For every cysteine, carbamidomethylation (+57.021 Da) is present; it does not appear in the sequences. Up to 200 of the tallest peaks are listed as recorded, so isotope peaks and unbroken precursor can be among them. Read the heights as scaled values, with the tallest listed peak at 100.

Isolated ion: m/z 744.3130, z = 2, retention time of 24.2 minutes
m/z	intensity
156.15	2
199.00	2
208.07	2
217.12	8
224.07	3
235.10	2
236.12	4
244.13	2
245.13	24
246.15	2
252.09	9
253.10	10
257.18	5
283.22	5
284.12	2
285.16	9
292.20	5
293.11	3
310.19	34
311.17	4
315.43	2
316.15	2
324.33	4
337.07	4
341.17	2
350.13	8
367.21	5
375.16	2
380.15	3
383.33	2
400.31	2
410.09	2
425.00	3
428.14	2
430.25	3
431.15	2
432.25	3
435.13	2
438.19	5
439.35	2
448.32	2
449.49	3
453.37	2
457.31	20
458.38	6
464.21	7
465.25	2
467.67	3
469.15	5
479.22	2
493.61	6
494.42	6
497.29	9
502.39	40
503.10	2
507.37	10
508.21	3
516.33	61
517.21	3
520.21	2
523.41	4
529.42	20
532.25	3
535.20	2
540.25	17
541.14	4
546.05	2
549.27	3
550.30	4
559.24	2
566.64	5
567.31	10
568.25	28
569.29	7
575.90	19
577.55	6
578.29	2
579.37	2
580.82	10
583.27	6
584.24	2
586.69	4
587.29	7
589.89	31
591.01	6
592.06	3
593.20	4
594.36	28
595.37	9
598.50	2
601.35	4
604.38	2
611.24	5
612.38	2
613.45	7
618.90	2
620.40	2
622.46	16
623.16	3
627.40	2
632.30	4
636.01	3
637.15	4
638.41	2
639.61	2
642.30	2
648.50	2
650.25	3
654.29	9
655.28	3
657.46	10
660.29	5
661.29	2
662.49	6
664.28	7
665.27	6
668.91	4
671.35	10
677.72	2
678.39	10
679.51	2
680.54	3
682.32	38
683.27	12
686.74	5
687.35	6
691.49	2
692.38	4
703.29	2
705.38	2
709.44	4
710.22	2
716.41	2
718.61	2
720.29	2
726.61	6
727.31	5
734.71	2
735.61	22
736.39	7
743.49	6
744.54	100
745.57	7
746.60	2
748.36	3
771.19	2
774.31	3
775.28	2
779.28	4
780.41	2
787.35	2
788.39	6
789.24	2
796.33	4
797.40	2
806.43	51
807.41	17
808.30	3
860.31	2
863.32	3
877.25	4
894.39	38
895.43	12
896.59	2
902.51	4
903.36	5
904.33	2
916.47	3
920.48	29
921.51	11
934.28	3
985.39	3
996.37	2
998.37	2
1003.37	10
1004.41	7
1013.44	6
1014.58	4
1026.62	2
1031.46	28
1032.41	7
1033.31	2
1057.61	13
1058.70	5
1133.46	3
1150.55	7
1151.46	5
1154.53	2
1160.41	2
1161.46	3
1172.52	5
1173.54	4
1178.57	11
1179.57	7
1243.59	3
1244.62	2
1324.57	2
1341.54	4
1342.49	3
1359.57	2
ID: DEADHNPDHFYK (confidence 0.99)
Modifications: none; Calculated mass: 1486.6113 Da; Precursor error: +0.1 ppm; Share of listed intensity explained: 51%; Measured neutral mass: 1486.611 Da; Residues the ladder does not order: D1-E2
Fragment matches: 310.19 is y2; 457.31 is y3; 594.36 is y4; 709.44 is y5; 806.43 is y6; 920.48 is y7; 1057.61 is y8; 529.42 is y8²⁺; 1172.52 is y9; 1243.59 is y10; 622.46 is y10²⁺; 245.13 is b2; 316.15 is b3; 568.25 is b5; 682.32 is b6; 779.28 is b7; 894.39 is b8; 1031.46 is b9; 516.33 is b9²⁺; 1178.57 is b10; 589.89 is b10²⁺; 1341.54 is b11; 671.35 is b11²⁺; 292.20 is y2-H2O; 692.38 is y5-NH3; 788.39 is y6-H2O; 902.51 is y7-H2O; 1154.53 is y9-H2O; 550.30 is b5-H2O; 664.28 is b6-H2O; 1013.44 is b9-H2O; 1161.46 is b10-NH3; 1324.57 is b11-NH3; 217.12 is a2; 540.25 is a5; 654.29 is a6; 1150.55 is a10; 735.61 is p-H2O²⁺; 458.38 is y3 M+1; 569.29 is b5 M+1; 595.37 is y4 M+1; 683.27 is b6 M+1; 780.41 is b7 M+1; 789.24 is y6-H2O M+1; 807.41 is y6 M+1; 895.43 is b8 M+1; 921.51 is y7 M+1; 1014.58 is b9-H2O M+1; 1032.41 is b9 M+1; 1058.70 is y8 M+1; 1173.54 is y9 M+1; 1179.57 is b10 M+1; 1244.62 is y10 M+1; 1342.49 is b11 M+1

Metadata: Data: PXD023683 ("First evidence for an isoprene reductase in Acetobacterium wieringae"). Experimental condition: organism: enrichment culture (Acetobacterium wieringae and Comamonas sp.); material: cells; medium: H2/bicarbonate minimal medium; treatment: isoprene; time: 10 days. Peptides were generated by digestion with trypsin. Instrument = Orbitrap Fusion Lumos; fragmentation = HCD. Fragment tolerance: 0.5 m/z.